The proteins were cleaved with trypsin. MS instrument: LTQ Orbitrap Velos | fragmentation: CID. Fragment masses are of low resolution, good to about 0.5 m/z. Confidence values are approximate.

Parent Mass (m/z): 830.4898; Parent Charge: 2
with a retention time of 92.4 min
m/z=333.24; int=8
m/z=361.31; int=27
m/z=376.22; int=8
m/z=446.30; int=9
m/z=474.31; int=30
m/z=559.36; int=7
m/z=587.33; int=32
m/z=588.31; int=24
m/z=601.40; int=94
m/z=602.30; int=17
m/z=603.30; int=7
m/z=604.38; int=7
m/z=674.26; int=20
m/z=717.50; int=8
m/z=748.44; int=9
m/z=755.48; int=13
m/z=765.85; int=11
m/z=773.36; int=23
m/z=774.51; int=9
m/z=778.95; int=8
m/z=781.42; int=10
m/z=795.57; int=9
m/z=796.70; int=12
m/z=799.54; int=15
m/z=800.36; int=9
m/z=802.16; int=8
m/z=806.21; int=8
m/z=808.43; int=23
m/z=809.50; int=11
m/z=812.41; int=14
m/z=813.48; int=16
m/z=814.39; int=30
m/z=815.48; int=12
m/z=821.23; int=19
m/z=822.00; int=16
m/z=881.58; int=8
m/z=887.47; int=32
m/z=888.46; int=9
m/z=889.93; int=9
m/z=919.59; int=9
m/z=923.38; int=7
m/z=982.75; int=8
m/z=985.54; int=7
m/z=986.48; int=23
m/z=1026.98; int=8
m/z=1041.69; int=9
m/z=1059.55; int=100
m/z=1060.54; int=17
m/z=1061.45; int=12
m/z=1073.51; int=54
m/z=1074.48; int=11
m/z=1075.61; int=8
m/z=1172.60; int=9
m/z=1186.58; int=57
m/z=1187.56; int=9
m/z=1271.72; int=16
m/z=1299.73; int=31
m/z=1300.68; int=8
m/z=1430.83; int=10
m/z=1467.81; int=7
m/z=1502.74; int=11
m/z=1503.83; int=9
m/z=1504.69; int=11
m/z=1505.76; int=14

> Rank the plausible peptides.
* (+229.16)-MIISVNGDLVTIR [very strong]

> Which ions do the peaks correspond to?
601.40 -> y5, 887.47 -> y8, 986.48 -> y9, 1073.51 -> y10, 1186.58 -> y11, 1299.73 -> y12, 361.31 -> b1, 474.31 -> b2, 587.33 -> b3, 674.26 -> b4, 1059.55 -> b8, 1172.60 -> b9, 1271.72 -> b10, 1467.81 -> b12-H2O, 333.24 -> a1, 446.30 -> a2, 559.36 -> a3, 755.48 -> b5-H2O or y7-H2O, 773.36 -> y7 or b5, 602.30 -> y5 iso1, 888.46 -> y8 iso1, 1060.54 -> b8 iso1, 1074.48 -> y10 iso1, 1187.56 -> y11 iso1, 1300.68 -> y12 iso1